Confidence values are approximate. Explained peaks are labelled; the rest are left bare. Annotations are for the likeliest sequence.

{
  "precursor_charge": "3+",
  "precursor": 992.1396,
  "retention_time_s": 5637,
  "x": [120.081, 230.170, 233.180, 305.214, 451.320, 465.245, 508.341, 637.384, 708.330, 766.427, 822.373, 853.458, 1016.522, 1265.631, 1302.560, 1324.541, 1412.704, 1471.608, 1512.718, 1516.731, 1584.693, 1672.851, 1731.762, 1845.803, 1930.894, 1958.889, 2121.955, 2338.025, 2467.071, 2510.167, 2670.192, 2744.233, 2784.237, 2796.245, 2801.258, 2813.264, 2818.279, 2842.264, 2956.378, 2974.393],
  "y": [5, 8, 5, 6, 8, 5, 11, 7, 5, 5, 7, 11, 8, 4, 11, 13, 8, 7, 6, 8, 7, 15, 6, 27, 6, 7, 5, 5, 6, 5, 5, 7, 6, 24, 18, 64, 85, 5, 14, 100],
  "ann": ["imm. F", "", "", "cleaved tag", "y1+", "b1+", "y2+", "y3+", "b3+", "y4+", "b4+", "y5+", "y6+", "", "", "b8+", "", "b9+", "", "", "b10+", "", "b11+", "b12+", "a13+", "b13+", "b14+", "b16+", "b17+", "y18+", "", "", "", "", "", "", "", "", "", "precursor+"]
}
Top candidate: [+304.2071]-C[+57.0215]NENYTTDFIFNLYSEEGK[+304.2071] plus a sodium ion in place of a proton (+21.982 Da), site not determined (strong)
Protein: ATP-dependent 6-phosphofructokinase, muscle type (Pfkm, P47858); Taxon: Rattus norvegicus

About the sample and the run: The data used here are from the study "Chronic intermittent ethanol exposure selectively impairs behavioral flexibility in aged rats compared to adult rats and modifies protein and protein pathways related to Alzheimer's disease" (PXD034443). Species: Rattus norvegicus. The sample: material: hippocampus; time: young adult (8 weeks old at start); tmt mix: ethanol gavage and water gavage rats; fraction: 24. Proteins were subjected to digestion with trypsin. Spectrometer: Q Exactive HF.